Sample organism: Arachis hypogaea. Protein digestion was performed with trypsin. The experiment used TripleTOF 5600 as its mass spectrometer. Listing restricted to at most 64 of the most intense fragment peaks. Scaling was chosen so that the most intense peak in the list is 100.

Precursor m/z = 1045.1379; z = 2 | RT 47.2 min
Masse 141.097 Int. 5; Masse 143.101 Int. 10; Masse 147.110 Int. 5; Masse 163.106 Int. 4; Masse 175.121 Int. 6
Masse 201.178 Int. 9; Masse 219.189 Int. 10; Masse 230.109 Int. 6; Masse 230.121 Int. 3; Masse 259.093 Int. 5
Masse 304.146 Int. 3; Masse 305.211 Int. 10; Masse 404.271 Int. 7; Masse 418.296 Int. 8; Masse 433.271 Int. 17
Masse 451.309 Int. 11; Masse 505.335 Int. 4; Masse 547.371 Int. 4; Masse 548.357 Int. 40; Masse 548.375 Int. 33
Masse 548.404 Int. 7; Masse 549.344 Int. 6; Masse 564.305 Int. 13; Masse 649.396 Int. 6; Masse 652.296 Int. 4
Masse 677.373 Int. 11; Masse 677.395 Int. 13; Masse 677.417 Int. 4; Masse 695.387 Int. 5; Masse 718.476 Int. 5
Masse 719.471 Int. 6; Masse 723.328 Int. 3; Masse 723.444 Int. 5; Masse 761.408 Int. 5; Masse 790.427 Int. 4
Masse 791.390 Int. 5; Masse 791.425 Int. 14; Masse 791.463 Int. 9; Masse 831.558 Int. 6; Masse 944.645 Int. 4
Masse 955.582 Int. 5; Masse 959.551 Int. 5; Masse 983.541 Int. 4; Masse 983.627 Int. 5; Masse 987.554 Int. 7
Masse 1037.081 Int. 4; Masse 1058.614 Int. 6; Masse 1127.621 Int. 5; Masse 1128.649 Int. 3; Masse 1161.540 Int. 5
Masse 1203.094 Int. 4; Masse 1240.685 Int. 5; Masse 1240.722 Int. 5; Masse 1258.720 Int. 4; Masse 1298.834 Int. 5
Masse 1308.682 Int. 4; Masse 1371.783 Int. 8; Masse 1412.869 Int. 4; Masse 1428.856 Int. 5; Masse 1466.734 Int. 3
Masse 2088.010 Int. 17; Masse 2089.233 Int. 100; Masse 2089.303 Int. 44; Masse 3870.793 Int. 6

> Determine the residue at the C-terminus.
Lysine [K].

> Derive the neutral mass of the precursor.
In daltons, 2088.261, from (m/z − 1.00728) × 2.

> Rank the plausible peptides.
(itraq8)-QMINPVASILGIPK(itraq8)
Conf.: 99%

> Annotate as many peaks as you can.
548.375 (y2), 718.476 (y4), 831.558 (y5), 944.645 (y6), 1298.834 (y10), 1412.869 (y11), 433.271 (b1), 564.305 (b2), 677.395 (b3), 791.425 (b4), 987.554 (b6), 1058.614 (b7), 1258.720 (b9), 1371.783 (b10), 1127.621 (b8-H2O), 1240.685 (b9-H2O), 649.396 (a3), 305.211 (intact tag)

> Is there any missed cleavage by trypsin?
None.

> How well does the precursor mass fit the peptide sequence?
We calculate m/z 1045.1368, so the error is +1.1 ppm.

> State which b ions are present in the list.
b1, b2, b3, b4, b6, b7, b9 and b10.

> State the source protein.
phosphoserine phosphatase (Ahy_B10g105265, A0A444X7N1), residues 219 to 232 (shared; other genes: 1).